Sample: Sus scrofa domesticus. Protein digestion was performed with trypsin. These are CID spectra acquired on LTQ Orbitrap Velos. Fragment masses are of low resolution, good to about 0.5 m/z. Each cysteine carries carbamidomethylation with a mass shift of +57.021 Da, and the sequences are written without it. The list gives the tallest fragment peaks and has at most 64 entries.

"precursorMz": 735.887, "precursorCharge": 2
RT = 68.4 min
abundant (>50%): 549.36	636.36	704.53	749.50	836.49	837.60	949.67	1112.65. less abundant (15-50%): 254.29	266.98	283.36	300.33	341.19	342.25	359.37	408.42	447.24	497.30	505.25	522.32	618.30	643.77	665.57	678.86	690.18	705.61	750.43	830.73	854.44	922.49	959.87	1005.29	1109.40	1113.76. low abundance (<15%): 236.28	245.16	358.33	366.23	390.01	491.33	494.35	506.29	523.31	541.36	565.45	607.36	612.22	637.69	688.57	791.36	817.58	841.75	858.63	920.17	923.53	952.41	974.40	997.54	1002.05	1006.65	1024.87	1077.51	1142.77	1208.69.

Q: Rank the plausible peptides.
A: NPFYLSLSPYAAK, 0.99

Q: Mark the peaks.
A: 549.36 y5 | 636.36 y6 | 749.50 y7 | 836.49 y8 | 949.67 y9 | 1112.65 y10 | 359.37 b3 | 522.32 b4 | 922.49 b8 | 341.19 b3-18 | 505.25 b4-17 | 618.30 b5-17 | 494.35 a4 | 607.36 a5 | 523.31 b4 isotope | 750.43 y7 isotope | 837.60 y8 isotope | 923.53 b8 isotope | 1113.76 y10 isotope

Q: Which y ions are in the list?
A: y5, y6, y7, y8, y9 and y10.